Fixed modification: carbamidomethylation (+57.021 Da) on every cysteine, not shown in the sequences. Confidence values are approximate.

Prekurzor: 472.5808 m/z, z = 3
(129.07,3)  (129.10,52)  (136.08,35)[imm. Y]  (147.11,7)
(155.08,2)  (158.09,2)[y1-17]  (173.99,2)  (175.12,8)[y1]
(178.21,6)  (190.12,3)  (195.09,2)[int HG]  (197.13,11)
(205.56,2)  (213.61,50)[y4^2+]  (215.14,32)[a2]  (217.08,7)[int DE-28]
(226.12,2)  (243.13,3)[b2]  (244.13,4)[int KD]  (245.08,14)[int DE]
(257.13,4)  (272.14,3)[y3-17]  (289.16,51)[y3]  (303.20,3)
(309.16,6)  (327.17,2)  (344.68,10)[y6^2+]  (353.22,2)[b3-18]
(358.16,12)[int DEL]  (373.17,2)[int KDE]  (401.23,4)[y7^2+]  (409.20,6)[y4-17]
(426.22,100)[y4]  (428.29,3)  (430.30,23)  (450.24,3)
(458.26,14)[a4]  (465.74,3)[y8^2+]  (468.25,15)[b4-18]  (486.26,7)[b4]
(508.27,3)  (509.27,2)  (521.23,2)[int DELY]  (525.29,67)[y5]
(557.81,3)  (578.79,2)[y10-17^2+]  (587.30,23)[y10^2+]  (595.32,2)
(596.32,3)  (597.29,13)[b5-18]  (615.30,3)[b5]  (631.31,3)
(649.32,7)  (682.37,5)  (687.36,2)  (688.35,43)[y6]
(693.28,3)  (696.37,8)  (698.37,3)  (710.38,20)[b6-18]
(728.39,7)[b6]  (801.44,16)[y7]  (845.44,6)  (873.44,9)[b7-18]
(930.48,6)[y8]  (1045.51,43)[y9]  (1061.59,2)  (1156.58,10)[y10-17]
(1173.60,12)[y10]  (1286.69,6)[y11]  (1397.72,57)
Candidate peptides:
#1 EIKDELYVHGGR - 99%
Elemental formula: C62H98N18O20 | Intensity explained: 73% | Bonds covered: 10 of 11 | Precursor neutral mass: 1414.721 Da | Order taken from the database: none

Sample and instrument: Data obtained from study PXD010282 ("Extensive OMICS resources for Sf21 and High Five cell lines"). The study's record names Spodoptera frugiperda and Trichoplusia ni. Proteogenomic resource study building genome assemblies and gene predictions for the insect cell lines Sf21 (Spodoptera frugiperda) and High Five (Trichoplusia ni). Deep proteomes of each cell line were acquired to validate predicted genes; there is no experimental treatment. Sample conditions: strain: High Five; material: cells; extract: tryptic peptides, high pH reversed-phase prefractionated; method: MaxQuant Andromeda peak list, HCD FTMS. Digested with trypsin. Where isotope peaks gave a fragment's charge, it was converted to its singly charged m/z.